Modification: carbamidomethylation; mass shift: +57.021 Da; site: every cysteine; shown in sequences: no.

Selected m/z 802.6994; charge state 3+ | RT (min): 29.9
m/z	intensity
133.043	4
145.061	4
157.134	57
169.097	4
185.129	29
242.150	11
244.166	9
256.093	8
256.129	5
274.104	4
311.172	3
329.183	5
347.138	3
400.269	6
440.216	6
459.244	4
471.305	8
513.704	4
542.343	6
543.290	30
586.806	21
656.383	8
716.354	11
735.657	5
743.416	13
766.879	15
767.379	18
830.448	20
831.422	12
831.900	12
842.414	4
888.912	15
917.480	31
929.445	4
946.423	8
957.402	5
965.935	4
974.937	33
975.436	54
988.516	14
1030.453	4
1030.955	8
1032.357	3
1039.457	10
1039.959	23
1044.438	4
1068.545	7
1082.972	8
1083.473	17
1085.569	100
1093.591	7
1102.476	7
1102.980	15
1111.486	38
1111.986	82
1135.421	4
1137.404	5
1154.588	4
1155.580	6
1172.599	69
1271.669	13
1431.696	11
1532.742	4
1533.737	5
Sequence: ALGSEGDDETCVSPASSSNAARPK (99%)
Chemical formula: C95H156N30O41S
Monoisotopic mass: 2405.0765 Da
Precursor error: -0.1 ppm
Share of listed intensity explained: 93%
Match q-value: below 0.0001
Species: Toxoplasma gondii
Peak assignments: 244.166 [y2] | 400.269 [y3] | 471.305 [y4] | 542.343 [y5] | 656.383 [y6] | 743.416 [y7] | 830.448 [y8] | 917.480 [y9] | 459.244 [y9^2] | 988.516 [y10] | 1085.569 [y11] | 543.290 [y11^2] | 1172.599 [y12] | 586.806 [y12^2] | 1271.669 [y13] | 1431.696 [y14] | 716.354 [y14^2] | 1532.742 [y15] | 766.879 [y15^2] | 888.912 [y17^2] | 946.423 [y18^2] | 974.937 [y19^2] | 1039.457 [y20^2] | 1082.972 [y21^2] | 1111.486 [y22^2] | 185.129 [b2] | 242.150 [b3] | 329.183 [b4] | 1135.421 [b11] | 1068.545 [y11-NH3] | 1154.588 [y12-H2O] | 1155.580 [y12-NH3] | 965.935 [y19-H2O^2] | 1030.453 [y20-H2O^2] | 1030.955 [y20-NH3^2] | 1102.476 [y22-H2O^2] | 1102.980 [y22-NH3^2] | 311.172 [b4-H2O] | 440.216 [b5-H2O] | 157.134 [a2] | 145.061 [GS internal] | 169.097 [PA internal] | 256.093 [GSE-H2O internal] | 256.129 [SPA internal] | 274.104 [GSE internal] | 347.138 [CVS internal] | 133.043 [immonium C(cam)] | 767.379 [y15^2+i] | 975.436 [y19^2+i] | 1039.959 [y20^2+i] | 1083.473 [y21^2+i] | 1111.986 [y22^2+i] | 1533.737 [y15+i]

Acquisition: The sample is from Toxoplasma gondii ME49. Sample details: strain: ME49; extract: in-gel tryptic digest. The sample was digested using trypsin. The data come from Orbitrap Eclipse.